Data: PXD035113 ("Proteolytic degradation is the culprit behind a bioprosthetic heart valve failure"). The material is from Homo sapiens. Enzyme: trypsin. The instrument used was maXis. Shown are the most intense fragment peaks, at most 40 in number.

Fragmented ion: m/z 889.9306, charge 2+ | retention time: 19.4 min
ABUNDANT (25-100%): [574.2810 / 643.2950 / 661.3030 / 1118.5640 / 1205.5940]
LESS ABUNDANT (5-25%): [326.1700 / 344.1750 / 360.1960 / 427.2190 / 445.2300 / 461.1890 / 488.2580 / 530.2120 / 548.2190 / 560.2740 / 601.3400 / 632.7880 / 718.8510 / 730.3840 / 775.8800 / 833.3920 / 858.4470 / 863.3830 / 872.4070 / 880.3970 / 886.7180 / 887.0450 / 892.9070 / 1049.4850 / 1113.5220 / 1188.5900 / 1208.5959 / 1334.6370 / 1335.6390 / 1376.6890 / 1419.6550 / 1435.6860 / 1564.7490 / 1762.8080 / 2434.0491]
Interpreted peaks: 360.1960 (y3), 488.2580 (y4), 601.3400 (y5), 730.3840 (y6), 858.4470 (y7), 1118.5640 (y9), 1205.5940 (y10), 1334.6370 (y11), 1435.6860 (y12), 1564.7490 (y13), 833.3920 (y14^2+), 445.2300 (b4), 574.2810 (b5), 661.3030 (b6), 1049.4850 (b9), 1419.6550 (b12), 326.1700 (b3-18), 427.2190 (b4-18), 643.2950 (b6-18), 461.1890 (internal TETE)
Likeliest peptide: ITETESPYQELQGQR (almost certain, 99%)
Elemental formula: C75H119N21O29
Theoretical neutral mass: 1777.8483 Da
Precursor error: -0.9 ppm
Bonds covered: 11 of 14
Source protein: TYRO protein tyrosine kinase-binding protein (TYROBP, O43914)
Observed mass: 1777.847 Da